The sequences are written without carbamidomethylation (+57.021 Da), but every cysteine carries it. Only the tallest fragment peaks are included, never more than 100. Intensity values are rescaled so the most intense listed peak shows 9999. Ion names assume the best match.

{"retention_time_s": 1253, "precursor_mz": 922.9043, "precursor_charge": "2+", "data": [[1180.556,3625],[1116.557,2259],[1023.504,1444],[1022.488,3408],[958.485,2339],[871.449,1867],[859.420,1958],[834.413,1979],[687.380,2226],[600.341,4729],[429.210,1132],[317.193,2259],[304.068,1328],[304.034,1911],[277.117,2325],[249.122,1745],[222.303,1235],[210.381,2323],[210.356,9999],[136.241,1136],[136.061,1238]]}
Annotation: y3+ +AAR (317.193), y6+ +PSV (600.341), y7+ +S (687.380), y8+ +M(ox) (834.413), y10+ +ST (1022.488), y12+ +GT (1180.556), b2+ +FE (277.117), y12-CH4SO+ (1116.557), a2+ (249.122)
Proposed peptide: FESGDEGTSTM(ox)SPSVAAR
Confidence: fairly high, 90%
Modified residues: oxidation on M11 | Calculated mass: 1843.7894 Da | Precursor mass error: +2.5 ppm | Explained intensity: 47% | Bond coverage: 7 of 17 | Protein: Toxofilin (TGME49_214080, S8G4J8) | Residues: 51-68 | Protein's organism: Toxoplasma gondii | Observed mass: 1843.794 Da | Stretches of unproven order: F1-E2, S3-E6, G7-T8, S9-T10, P13-V15, A16-R18

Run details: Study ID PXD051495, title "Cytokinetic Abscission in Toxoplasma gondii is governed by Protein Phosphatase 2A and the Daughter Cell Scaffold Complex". organism=Toxoplasma gondii. Proteolytic enzyme: trypsin. Acquisition instrument: Q Exactive HF.